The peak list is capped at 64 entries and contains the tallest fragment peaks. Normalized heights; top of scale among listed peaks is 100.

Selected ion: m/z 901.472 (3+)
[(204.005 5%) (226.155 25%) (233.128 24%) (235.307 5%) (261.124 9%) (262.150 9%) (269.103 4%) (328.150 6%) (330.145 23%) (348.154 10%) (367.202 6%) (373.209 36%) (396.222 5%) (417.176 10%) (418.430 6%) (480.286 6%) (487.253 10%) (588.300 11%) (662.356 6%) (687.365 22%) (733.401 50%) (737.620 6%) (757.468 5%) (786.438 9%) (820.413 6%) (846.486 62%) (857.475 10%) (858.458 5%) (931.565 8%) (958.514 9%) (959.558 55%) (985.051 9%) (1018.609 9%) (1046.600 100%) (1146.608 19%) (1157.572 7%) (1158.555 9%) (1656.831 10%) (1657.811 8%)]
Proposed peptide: [Carbamidomethyl]-RYTIAALLSPYSYSTTAVVTNPKE, 0.65
Peak annotations: 373.209 y3, 487.253 y4, 588.300 y5, 687.365 y6, 786.438 y7, 857.475 y8, 958.514 y9, 1146.608 y11, 1656.831 y15, 662.356 b5, 733.401 b6, 367.202 b6 2+, 846.486 b7, 959.558 b8, 480.286 b8 2+, 1046.600 b9, 1018.609 a9, 226.155 PK internal, 233.128 PY-CO internal, 261.124 PY internal, 330.145 SPY-H2O internal, 348.154 SPY internal

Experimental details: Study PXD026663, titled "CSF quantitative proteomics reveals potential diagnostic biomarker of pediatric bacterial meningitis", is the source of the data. Sampled organism(s): Homo sapiens. Sample conditions: material: cerebrospinal fluid. The sample was digested using trypsin. Which instrument? Q Exactive. Note that fragments of known charge are reported as if singly charged.